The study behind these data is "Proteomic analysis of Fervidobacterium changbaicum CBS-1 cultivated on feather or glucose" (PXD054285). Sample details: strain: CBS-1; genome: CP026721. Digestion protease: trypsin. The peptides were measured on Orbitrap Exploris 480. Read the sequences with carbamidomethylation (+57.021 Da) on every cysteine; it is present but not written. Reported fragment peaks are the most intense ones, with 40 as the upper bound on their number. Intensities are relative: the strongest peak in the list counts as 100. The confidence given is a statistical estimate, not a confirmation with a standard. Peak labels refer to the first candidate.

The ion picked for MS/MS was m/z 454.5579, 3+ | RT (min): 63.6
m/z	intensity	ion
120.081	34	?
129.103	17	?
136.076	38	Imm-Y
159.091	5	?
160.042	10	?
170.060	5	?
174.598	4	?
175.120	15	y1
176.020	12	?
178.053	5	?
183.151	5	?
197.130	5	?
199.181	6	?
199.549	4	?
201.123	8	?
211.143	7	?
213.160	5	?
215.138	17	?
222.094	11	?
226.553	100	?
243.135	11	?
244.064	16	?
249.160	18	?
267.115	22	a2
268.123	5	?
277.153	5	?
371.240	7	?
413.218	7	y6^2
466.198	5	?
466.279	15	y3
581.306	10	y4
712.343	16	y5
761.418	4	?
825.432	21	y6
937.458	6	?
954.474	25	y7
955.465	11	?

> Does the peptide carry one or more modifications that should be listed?
Modifications to report: none.

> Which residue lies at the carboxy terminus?
Arginine [R].

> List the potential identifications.
MYIELMDKYR
Probability correct: 99%
Alternatives: none

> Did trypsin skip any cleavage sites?
It contains 1, located after K8.

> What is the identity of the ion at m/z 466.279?
Peak m/z 466.279 -> y3: the last 3 residues (KYR), charge 1+.